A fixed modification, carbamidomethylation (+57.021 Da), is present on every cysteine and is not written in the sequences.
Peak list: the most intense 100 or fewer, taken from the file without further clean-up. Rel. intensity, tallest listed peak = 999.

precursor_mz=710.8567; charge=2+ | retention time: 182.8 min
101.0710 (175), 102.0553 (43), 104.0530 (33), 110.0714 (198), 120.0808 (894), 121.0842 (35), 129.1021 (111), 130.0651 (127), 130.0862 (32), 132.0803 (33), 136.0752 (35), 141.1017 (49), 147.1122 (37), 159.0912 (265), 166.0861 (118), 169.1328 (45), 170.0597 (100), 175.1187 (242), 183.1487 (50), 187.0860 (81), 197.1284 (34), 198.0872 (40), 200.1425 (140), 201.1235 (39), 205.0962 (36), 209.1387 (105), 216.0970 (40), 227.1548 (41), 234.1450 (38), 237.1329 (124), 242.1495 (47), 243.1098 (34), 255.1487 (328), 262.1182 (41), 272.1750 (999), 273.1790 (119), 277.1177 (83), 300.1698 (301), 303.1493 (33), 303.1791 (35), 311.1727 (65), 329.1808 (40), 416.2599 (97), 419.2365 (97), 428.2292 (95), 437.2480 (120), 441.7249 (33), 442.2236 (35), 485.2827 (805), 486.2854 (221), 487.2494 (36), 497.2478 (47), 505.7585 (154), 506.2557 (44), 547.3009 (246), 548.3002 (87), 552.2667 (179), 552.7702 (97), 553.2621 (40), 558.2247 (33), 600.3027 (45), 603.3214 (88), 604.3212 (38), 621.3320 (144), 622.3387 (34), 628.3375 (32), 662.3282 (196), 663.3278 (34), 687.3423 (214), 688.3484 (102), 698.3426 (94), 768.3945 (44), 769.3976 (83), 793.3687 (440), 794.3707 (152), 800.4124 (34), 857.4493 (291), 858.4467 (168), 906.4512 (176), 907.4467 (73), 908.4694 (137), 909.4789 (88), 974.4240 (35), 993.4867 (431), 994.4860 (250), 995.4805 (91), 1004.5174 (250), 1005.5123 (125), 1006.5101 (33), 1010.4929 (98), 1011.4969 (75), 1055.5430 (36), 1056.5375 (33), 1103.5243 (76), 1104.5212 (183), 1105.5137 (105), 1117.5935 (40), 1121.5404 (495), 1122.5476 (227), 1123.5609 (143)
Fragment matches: 175.12 = y1 +R | 303.18 = y2 +Q | 416.26 = y3 +L | 547.30 = y4 +M | 662.33 = y5 +D | 793.37 = y6 +M | 906.45 = y7 +I | 993.49 = y8 +S | 497.25 = y8 2+ | 1121.54 = y9 +Q | 300.17 = b2 +WI | 428.23 = b3 +Q | 628.34 = b5 +SI | 1103.52 = y9-H2O | 1104.52 = y9-NH3 | 552.27 = y9-H2O 2+ | 272.18 = a2 | 311.17 = int. IQS-H2O | 329.18 = int. IQS | 101.07 = imm Q | 104.05 = imm M | 159.09 = imm W | 273.18 = a2 isotope | 548.30 = y4 isotope | 552.77 = y9-H2O 2+ isotope | 663.33 = y5 isotope | 794.37 = y6 isotope | 907.45 = y7 isotope | 994.49 = y8 isotope | 995.48 = y8 2nd isotope | 1122.55 = y9 isotope | 1123.56 = y9 2nd isotope
Best candidate: WIQSIMDMLQR (very high)
Theoretical neutral mass: 1419.7003 Da
Error: -1.0 ppm
Matched intensity: 46%
Protein's organism: Homo sapiens
Precursor neutral mass: 1419.699 Da
Order taken from the database: W1-I2

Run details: The sample material stems from Homo sapiens. Recorded for this sample: strain: K562; treatment: none (nuclear proteome); extract: nuclear extract, FASP digest; method: label-free, SAX fractionation; fraction: SAX pH 3. Proteolysis: trypsin. The spectra were recorded with HCD fragmentation.